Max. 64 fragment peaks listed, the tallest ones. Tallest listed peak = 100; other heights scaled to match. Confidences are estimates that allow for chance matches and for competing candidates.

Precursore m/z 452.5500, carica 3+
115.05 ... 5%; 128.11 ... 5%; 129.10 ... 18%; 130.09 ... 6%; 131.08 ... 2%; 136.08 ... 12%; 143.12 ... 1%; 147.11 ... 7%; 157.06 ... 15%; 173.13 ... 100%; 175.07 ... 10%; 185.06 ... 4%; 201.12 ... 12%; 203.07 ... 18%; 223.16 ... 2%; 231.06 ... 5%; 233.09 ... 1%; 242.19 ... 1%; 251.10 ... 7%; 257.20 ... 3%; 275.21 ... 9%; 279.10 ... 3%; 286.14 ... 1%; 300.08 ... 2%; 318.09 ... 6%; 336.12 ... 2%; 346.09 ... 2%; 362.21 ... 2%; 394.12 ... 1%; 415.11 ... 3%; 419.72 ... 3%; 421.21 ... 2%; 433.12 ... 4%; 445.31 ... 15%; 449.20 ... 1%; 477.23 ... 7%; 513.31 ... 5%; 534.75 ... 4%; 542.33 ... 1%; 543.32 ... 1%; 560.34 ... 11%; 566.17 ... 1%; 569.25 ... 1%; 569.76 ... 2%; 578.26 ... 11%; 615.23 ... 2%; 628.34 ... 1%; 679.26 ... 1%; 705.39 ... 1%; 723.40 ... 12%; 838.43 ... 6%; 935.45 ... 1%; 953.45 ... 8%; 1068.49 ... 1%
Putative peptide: SLSDN(deam)DYDGIKK, probability 99%
Molecular formula: C57H90N14O24
Calculated monoisotopic mass: 1354.6252 Da
Precursor error: +2.2 ppm
Matched intensity: 88%
Backbone bonds with an ion: 9 of 11
From protein: BRCA2 and CDKN1A-interacting protein (BCCIP, Q9P287)
Residues: 65-76
Taxon: Homo sapiens
Measured neutral mass: 1354.628 Da
Order taken from the database: S1-L2, G9-I10
Assigned peaks:
115.05 ... 5% = unknown; 128.11 ... 5% = unknown; 129.10 ... 18% = y(1)-H2O; 130.09 ... 6% = y(1)-NH3; 131.08 ... 2% = unknown; 136.08 ... 12% = imm. Y; 143.12 ... 1% = unknown; 147.11 ... 7% = y(1); 157.06 ... 15% = unknown; 173.13 ... 100% = a(2); 175.07 ... 10% = int SD-CO; 185.06 ... 4% = int SD-H2O; 201.12 ... 12% = b(2); 203.07 ... 18% = int SD; 223.16 ... 2% = y(4) 2+; 231.06 ... 5% = int DN(deam); 233.09 ... 1% = unknown; 242.19 ... 1% = int IK; 251.10 ... 7% = int DY-CO; 257.20 ... 3% = y(2)-H2O; 275.21 ... 9% = y(2); 279.10 ... 3% = int DY; 286.14 ... 1% = int DGI; 300.08 ... 2% = int SDN(deam)-H2O; 318.09 ... 6% = int SDN(deam); 336.12 ... 2% = int YDG; 346.09 ... 2% = int DN(deam)D; 362.21 ... 2% = y(6) 2+; 394.12 ... 1% = int N(deam)DY; 415.11 ... 3% = unknown; 419.72 ... 3% = y(7) 2+; 421.21 ... 2% = unknown; 433.12 ... 4% = int SDN(deam)D; 445.31 ... 15% = y(4); 449.20 ... 1% = int YDGI; 477.23 ... 7% = y(8) 2+; 513.31 ... 5% = unknown; 534.75 ... 4% = y(9) 2+; 542.33 ... 1% = y(5)-H2O; 543.32 ... 1% = unknown; 560.34 ... 11% = y(5); 566.17 ... 1% = unknown; 569.25 ... 1% = y(10)-H2O 2+; 569.76 ... 2% = y(10)-H2O 2+ isotope; 578.26 ... 11% = y(10) 2+; 615.23 ... 2% = b(6)-H2O; 628.34 ... 1% = unknown; 679.26 ... 1% = unknown; 705.39 ... 1% = y(6)-H2O; 723.40 ... 12% = y(6); 838.43 ... 6% = y(7); 935.45 ... 1% = y(8)-H2O; 953.45 ... 8% = y(8); 1068.49 ... 1% = y(9)

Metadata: Material from Homo sapiens was analysed. Fragmentation: HCD.